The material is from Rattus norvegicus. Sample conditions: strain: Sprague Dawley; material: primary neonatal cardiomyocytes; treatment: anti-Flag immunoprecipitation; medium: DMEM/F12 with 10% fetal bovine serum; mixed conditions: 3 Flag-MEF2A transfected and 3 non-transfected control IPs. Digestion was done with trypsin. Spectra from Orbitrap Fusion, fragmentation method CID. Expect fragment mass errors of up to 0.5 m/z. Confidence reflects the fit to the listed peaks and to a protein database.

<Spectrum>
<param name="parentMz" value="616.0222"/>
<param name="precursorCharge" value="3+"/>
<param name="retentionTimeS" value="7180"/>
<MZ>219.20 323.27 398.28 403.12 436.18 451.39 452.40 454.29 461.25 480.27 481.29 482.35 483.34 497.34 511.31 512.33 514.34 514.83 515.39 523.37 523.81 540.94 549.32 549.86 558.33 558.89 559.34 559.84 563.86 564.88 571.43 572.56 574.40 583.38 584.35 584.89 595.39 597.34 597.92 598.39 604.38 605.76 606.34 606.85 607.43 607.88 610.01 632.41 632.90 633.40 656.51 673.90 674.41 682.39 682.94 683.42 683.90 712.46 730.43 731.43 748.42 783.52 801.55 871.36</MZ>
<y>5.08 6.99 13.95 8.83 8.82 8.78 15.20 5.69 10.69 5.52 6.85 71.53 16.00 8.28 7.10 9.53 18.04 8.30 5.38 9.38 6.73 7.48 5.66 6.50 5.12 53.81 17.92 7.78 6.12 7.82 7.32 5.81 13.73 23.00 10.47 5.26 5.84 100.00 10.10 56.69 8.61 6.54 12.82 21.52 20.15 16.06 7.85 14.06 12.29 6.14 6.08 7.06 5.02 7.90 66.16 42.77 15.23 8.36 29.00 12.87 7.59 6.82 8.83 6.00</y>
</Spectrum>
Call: (itraq8)-GVLSSPSLAFTPPIR (0.99)
Modified residues: an iTRAQ 8-plex tag on the N-terminus | Formula: C78[13C]7H140N21[15N]O23 | Share of listed intensity explained: 38% | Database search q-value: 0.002 | Species: Rattus norvegicus | Order not shown by the fragments: G1-V2, P6-L8, P12-R15
Matched peaks: b2 (461.25) | y4 (482.35) | y4 isotope (483.34) | b8-18^2+ (514.34) | b8^2+ (523.37) | b9^2+ (558.89) | b3 (574.40) | y5 (583.38) | y5 isotope (584.35) | b10^2+ (632.41) | b11-18^2+ (673.90) | b11^2+ (682.94) | y6-18 (712.46) | y6 (730.43) | b5 (748.42) | y7 (801.55)